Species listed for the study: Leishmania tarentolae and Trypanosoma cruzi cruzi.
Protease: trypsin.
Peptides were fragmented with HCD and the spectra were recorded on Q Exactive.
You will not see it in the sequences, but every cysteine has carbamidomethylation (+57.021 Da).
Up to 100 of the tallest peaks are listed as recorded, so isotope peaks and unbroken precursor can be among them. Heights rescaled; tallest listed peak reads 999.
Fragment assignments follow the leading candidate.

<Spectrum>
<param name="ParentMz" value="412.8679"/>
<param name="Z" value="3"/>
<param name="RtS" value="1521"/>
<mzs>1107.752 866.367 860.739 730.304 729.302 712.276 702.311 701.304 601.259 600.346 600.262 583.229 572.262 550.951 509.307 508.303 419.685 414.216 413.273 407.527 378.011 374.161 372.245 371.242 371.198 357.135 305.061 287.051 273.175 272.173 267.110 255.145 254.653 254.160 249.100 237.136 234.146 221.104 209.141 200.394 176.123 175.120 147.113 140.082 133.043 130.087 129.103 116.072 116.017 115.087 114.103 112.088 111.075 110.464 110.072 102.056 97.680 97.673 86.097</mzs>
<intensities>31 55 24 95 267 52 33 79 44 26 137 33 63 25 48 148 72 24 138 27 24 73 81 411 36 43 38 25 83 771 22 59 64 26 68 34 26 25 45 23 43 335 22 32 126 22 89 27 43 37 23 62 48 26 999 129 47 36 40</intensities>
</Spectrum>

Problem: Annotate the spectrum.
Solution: 175.120 y(1)+ +R, 272.173 y(2)+ +P, 371.242 y(3)+ +V, 508.303 y(4)+ +H, 254.653 y(4)++, 374.161 b(3)+ +CGR, 600.262 b(5)+ +PE, 729.302 b(6)+ +E, 866.367 b(7)+ +H, 254.160 y(2)-H2O+, 255.145 y(2)-NH3+, 357.135 b(3)-NH3+, 583.229 b(5)-NH3+, 712.276 b(6)-NH3+, 133.043 a(1)+, 572.262 a(5)+, 701.304 a(6)+, 209.141 int. HV-CO, 237.136 int. HV, 249.100 int. EH-H2O, 267.110 int. EH, 102.056 imm E, 110.072 imm H, 112.088 imm R-NH3, 111.075 imm H iso1, 176.123 y(1)+ iso1, 273.175 y(2)+ iso1, 372.245 y(3)+ iso1, 509.307 y(4)+ iso1, 702.311 a(6)+ iso1, 730.304 b(6)+ iso1

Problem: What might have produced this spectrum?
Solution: CGRPEEHVPR
How sure: firm

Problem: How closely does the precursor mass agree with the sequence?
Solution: The theoretical m/z is 412.8683, which gives an error of -0.9 ppm.

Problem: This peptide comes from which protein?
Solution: DNA photolyase, putative (LtaPh_0903600, A0A640K9A1, Leishmania tarentolae), residues 466 to 475; the same sequence is also encoded elsewhere (other genes: 4).